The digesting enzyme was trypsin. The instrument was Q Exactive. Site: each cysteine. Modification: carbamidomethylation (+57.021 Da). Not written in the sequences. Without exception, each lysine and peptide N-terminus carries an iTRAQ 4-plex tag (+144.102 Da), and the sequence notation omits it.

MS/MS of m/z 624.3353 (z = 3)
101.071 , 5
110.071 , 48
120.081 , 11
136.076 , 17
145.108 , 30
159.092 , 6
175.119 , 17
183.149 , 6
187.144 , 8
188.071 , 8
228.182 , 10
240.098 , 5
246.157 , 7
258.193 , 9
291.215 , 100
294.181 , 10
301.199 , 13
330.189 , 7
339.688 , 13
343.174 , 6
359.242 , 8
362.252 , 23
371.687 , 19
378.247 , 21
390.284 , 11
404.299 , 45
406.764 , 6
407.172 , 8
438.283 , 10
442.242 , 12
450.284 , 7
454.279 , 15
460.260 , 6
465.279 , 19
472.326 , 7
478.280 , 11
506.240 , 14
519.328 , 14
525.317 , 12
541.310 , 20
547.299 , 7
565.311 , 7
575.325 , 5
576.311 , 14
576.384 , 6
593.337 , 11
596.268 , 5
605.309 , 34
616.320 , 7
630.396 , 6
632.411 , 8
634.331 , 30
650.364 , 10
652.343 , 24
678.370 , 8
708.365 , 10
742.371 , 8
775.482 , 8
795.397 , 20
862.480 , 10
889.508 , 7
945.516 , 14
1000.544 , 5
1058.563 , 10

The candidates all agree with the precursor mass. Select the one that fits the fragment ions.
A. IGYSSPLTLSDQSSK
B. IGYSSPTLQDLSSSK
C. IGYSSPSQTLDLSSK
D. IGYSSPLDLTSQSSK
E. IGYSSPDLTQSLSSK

IGYSSPLTLSDQSSK, listed as A.

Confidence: 99%
Interpreted peaks:
101.071	imm. Q
136.076	imm. Y
145.108	tag ion
258.193	b1
291.215	y1
378.247	y2
450.284	a3
465.279	y3
478.280	b3
547.299	b4-H2O
565.311	b4
575.325	y4-H2O
576.311	y4-NH3
593.337	y4
634.331	b5-H2O
652.343	b5
708.365	y5
795.397	y6
862.480	b7
945.516	b8-H2O